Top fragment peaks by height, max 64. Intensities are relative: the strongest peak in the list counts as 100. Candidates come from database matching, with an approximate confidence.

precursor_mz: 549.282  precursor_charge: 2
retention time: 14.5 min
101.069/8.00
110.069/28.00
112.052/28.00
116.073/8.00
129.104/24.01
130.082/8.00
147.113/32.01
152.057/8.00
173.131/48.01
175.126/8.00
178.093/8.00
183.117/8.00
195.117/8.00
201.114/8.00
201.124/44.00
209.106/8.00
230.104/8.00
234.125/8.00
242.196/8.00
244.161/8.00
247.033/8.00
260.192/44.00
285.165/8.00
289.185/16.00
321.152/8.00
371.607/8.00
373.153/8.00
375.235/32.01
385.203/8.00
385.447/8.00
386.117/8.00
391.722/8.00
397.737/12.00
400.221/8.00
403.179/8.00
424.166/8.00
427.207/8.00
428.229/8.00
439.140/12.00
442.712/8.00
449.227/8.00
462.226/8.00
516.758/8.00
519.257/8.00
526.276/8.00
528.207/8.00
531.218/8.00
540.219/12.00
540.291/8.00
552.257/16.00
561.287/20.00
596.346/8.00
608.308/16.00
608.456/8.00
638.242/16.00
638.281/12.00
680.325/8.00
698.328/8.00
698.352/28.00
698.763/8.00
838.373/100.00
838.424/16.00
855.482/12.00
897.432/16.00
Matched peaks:
147.113: y1 +K
260.192: y2 +L
561.287: y5 +ADD
698.352: y6 +H
897.432: y8 +AQ
449.227: y8^2+
201.124: b2 +SL
400.221: b4 +AQ
608.308: b6 +HA
838.373: b8 +DD
129.104: y1-18
680.325: y6-18
173.131: a2
244.161: a3
209.106: int HA
110.069: imm H
Match: SLAQHADDLK 95%
Modifications: none
Elemental formula: C46H76N14O17
Bonds covered: 6 of 9
Residues the ladder does not order: S1-L2, A3-Q4

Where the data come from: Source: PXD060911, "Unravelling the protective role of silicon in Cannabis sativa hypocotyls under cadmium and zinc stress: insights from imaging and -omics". The specimen is from Cannabis sativa. Recorded for this sample: material: hypocotyl; treatment: cadmium + silicon. The peptides result from digestion with trypsin. Which instrument and fragmentation? TripleTOF 6600 and CID.